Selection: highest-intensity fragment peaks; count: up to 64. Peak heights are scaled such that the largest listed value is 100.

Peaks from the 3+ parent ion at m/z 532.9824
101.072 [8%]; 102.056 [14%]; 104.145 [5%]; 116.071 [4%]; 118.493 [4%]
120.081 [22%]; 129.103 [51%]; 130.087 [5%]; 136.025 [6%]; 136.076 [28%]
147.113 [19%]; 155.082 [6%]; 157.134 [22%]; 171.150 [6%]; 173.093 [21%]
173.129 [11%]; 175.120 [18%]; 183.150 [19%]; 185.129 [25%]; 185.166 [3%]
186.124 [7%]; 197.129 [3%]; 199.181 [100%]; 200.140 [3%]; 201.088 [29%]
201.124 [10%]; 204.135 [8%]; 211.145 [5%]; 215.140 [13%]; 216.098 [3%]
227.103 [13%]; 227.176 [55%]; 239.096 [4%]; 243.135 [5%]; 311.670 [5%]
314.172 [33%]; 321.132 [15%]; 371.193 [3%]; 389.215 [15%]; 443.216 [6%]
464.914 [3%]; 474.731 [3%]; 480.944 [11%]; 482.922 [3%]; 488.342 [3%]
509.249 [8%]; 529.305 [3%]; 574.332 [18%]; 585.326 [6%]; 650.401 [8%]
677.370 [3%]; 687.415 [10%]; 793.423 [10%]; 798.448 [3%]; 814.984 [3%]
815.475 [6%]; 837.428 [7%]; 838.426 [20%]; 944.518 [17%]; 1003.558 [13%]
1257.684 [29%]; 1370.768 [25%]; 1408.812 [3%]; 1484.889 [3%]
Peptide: ILLAELEQLK[Carbamidomethyl]GQGK
ID confidence: likely
Fragment ions: Imm-Q at 101.072 | Imm-E at 102.056 | y_1-H2O at 129.103 | y_1-NH3 at 130.087 | y_1 at 147.113 | y_2-H2O at 186.124 | a_2 at 199.181 | y_2 at 204.135 | b_2 at 227.176 | internal LAE at 314.172 | internal LEQ at 371.193 | y_4 at 389.215 | internal AELE at 443.216 | y_9++ at 529.305 | y_5 at 574.332 | y_12-NH3++ at 677.370 | y_6 at 687.415 | y_7-NH3 at 798.448 | y_7 at 815.475 | y_8 at 944.518 | y_11 at 1257.684 | y_12 at 1370.768

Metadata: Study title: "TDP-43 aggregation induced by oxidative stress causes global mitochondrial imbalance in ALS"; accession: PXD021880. Sample origin: Mus musculus. The peptides come from proteins digested with trypsin. The spectra were recorded on Q Exactive HF. Fragments with a clear isotope pattern were recalculated as singly charged ions.